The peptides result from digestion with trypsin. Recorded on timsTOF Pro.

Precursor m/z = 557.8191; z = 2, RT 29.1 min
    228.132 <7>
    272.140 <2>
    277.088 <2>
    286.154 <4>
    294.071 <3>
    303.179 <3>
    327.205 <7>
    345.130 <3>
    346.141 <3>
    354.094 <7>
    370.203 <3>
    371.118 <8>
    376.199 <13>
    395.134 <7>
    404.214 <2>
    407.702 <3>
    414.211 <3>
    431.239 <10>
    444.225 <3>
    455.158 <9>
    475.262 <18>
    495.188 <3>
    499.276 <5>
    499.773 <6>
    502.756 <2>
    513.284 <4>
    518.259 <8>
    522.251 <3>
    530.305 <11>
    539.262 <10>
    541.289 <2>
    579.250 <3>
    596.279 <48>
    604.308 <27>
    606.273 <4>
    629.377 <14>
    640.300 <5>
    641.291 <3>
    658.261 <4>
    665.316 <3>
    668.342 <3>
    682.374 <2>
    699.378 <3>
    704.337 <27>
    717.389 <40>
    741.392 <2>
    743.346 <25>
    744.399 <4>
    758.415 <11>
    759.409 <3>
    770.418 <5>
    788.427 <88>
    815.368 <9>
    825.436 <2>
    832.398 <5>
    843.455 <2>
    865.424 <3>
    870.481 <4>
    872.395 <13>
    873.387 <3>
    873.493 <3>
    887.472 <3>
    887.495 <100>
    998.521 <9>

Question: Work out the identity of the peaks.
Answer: b2 at 228.13, y2-NH3 at 286.15, y2 at 303.18, b3 at 327.21, y4 at 475.26, y9-H2O 2+ at 499.28, y9-NH3 2+ at 499.77, y5 at 604.31, y6-H2O at 699.38, y6 at 717.39, y7-H2O at 770.42, y7 at 788.43, y8-NH3 at 870.48, y8 at 887.50, y9-NH3 at 998.52

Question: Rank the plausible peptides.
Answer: VQVALETAQR
ID confidence: 0.99

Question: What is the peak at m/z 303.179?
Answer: That's y2 at m/z 303.179, in other words the last 2 residues (QR), charge 1+.

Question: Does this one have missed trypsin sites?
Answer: Zero.

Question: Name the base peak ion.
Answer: m/z 887.495 is labelled y8, which refers to the last 8 residues (VALETAQR), charge 1+.